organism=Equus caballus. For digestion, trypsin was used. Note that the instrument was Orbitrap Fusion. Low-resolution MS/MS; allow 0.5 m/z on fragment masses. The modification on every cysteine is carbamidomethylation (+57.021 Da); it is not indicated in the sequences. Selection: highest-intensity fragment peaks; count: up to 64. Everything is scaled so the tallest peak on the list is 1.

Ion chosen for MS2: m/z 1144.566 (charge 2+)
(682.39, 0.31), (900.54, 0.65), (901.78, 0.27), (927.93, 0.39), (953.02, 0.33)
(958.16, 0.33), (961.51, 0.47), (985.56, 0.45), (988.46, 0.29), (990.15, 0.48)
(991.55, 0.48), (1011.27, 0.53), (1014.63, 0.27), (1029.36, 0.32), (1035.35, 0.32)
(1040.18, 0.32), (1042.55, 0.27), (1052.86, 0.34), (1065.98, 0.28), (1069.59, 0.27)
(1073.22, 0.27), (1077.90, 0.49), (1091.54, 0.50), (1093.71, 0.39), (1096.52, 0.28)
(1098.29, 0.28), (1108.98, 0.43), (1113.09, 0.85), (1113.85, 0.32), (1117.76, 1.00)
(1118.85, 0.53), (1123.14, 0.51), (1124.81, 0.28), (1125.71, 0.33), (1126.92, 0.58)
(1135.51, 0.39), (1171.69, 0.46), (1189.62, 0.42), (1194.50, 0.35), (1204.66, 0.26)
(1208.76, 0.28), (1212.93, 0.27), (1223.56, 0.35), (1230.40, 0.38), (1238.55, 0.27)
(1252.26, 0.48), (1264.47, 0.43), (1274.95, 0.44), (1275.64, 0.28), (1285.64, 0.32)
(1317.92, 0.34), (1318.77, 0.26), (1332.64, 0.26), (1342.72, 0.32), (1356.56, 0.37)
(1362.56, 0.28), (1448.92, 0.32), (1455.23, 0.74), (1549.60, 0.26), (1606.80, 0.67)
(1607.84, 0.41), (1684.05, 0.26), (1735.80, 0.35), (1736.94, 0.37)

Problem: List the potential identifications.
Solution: APVVWEGTYNSAILENYYAK
Assignment confidence: 99%

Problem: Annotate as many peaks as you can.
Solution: 900.54: y7; 1171.69: y10; 1285.64: y11; 1448.92: y12; 1549.60: y13; 1606.80: y14; 1735.80: y15; 961.51: y16^2+; 1011.27: y17^2+; 682.39: b6; 1117.76: b10; 1204.66: b11; 1275.64: b12; 985.56: b9-18; 1135.51: p-18^2+; 1118.85: b10 M+1; 1607.84: y14 M+1; 1736.94: y15 M+1